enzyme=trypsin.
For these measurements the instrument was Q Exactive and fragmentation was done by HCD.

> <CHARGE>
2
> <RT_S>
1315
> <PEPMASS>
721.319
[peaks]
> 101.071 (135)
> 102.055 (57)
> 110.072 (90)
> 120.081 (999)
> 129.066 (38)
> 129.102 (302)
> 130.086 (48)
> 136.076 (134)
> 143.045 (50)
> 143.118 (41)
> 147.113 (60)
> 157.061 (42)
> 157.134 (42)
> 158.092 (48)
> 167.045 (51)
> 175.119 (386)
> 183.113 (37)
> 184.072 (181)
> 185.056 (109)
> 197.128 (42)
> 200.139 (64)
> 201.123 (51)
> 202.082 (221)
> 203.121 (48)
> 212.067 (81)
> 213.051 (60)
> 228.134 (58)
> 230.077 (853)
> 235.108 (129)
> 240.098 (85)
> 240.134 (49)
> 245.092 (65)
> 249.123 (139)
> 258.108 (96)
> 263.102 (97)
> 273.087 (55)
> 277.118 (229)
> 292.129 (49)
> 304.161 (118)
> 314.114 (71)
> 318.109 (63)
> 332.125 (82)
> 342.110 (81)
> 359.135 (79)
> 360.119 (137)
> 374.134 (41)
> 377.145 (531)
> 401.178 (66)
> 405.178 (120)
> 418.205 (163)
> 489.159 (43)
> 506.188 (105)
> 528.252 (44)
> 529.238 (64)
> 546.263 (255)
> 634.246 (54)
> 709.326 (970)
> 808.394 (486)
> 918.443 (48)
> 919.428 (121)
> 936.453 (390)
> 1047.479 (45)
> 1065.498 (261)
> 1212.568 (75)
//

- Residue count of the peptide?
  Residue count: 11.

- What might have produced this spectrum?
  NDFEQVYQNER
Match probability: 99%
Other possibilities: -

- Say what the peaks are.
  120.08: imm F, 709.33: y5, 230.08: b2, 377.15: b3, 808.39: y6, 936.45: y7, 175.12: y1, 1065.50: y8, 546.26: y4, 277.12: int. FE, 202.08: a2, 418.21: y3, 249.12: int. FE-CO, 360.12: b3-NH3, 101.07: imm Q, 136.08: imm Y, 235.11: int. DF-CO, 919.43: y7-NH3, 405.18: int. FEQ, 304.16: y2, 506.19: b4, 263.10: int. DF, 258.11: int. EQ, 240.10: int. EQ-H2O, 212.07: b2-H2O, 359.14: b3-H2O, 1212.57: y9, 401.18: y3-NH3, 529.24: y4-NH3, 200.14: int. QV-CO, 213.05: b2-NH3, 228.13: int. QV, 102.06: imm E, 634.25: b5, 292.13: int. YQ, 918.44: y7-H2O, 158.09: y1-NH3, 1047.48: y8-H2O, 528.25: y4-H2O, 489.16: b4-NH3